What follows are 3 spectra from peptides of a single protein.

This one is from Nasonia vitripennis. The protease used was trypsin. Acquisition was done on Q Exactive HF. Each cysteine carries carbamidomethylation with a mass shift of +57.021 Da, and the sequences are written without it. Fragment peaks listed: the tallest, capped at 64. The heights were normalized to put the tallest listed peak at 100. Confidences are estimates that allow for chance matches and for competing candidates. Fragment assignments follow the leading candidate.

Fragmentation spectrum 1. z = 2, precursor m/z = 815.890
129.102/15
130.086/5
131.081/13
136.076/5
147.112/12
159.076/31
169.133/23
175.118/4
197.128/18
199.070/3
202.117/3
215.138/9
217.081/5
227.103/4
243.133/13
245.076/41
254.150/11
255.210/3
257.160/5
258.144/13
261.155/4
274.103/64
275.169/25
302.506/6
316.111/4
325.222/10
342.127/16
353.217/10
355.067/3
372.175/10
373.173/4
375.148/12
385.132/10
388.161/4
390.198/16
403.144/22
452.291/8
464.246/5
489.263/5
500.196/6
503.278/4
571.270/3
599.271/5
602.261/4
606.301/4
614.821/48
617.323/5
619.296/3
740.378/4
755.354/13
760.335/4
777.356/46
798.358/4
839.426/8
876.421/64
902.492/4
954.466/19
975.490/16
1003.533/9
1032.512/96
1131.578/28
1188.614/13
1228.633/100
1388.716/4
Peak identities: {"y1": 147.112, "y2": 275.169, "y3": 390.198, "y4": 489.263, "y5": 617.323, "y6": 777.356, "y7": 876.421, "y8": 975.490, "y9": 1032.512, "y10": 1131.578, "y11": 1228.633, "y11(2+)": 614.821, "b2": 159.076, "b3": 274.103, "b4": 403.144, "b5": 500.196, "b6": 599.271, "b8": 755.354, "y1-18": 129.102, "y1-17": 130.086, "y2-18": 257.160, "y2-17": 258.144, "y3-17": 373.173, "y6-17": 760.335, "y11-17(2+)": 606.301, "b4-18": 385.132, "a2": 131.081, "a4": 375.148, "a6": 571.270, "internal PV-28": 169.133, "internal PV": 197.128, "internal DE-28": 217.081, "internal EP": 227.103, "internal DE": 245.076, "internal PVG": 254.150, "internal ADE": 316.111, "internal DEP": 342.127, "internal PVGV": 353.217, "internal VCQ": 388.161}
ID: SADEPVGVVCQVDQK [0.99]
Likely also present: LEEAGGATSAQIELNK, 2+, precursor 815.92. Ions: b2 243.133, y2 261.155, b3 372.175, y4 503.278, y8 902.492, y9 1003.533, y12 1188.614

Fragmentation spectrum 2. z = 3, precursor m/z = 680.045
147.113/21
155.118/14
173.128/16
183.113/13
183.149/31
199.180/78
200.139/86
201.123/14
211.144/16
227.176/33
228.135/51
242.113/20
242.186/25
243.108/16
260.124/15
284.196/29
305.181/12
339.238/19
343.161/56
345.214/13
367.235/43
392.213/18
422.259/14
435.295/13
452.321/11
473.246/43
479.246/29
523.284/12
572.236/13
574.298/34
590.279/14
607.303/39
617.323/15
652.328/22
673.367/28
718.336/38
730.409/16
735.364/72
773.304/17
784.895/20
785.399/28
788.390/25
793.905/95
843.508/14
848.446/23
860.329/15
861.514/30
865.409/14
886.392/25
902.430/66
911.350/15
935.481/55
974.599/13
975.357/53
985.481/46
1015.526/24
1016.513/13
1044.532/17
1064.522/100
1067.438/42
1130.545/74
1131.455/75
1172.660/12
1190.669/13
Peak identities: {"y1": 147.113, "y3": 305.181, "y4": 392.213, "y5": 479.246, "y6": 607.303, "y7": 735.364, "y8": 848.446, "y9": 935.481, "y10": 1064.522, "y15(2+)": 793.905, "b2": 242.186, "b3": 339.238, "b4": 452.321, "b8": 861.514, "b9": 974.599, "b11": 1190.669, "y2-18": 200.139, "y2-17": 201.123, "y6-17": 590.279, "y7-17": 718.336, "y15-18(2+)": 784.895, "y15-17(2+)": 785.399, "b4-17": 435.295, "b8-18": 843.508, "b8-18(2+)": 422.259, "b11-18": 1172.660, "internal PPNTI": 523.284, "internal PPNTIE": 652.328}
ID: IKPIPPNTIESIQQSSSAK [0.99]
Likely also present: LLGVDCQDM(ox)YK, 2+, precursor 679.31. Ions: b2 227.176, b3 284.196, y4 572.236, y6 860.329, y7 975.357

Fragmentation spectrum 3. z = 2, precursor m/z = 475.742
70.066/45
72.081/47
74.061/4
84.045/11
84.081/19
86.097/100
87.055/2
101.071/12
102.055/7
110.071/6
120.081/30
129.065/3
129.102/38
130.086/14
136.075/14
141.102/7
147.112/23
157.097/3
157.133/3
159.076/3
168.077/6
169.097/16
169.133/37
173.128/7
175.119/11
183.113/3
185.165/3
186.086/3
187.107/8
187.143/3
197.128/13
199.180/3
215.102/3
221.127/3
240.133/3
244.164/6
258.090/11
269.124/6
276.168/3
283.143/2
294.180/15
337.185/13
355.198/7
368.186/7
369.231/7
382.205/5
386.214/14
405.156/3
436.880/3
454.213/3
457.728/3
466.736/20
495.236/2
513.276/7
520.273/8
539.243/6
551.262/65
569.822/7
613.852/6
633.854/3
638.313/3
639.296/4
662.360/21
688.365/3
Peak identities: {"y1": 147.112, "y2": 294.180, "y3": 454.213, "y4": 551.262, "b2": 186.086, "y1-18": 129.102, "y1-17": 130.086, "y2-18": 276.168, "b2-18": 168.077, "b3-18": 269.124, "b4-18": 382.205, "b6-18": 639.296, "a1": 101.071, "precursor-18(2+)": 466.736, "internal GT": 159.076, "internal PC": 258.090, "internal PCF": 405.156, "P immonium": 70.066, "T immonium": 74.061, "Q-17 immonium": 84.045, "K-17 immonium": 84.081, "L/I immonium": 86.097, "F immonium": 120.081}
ID: QGTLPCFK [0.99]

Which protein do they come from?
UDP-N-acetylglucosamine diphosphorylase (100118725, A0A7M7G7M0).

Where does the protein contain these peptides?
IKPIPPNTIESIQQSSSAK (67-85), QGTLPCFK (195-202), SADEPVGVVCQVDQK (283-297).

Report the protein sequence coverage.
Together they cover 42 out of 475 residues (9%).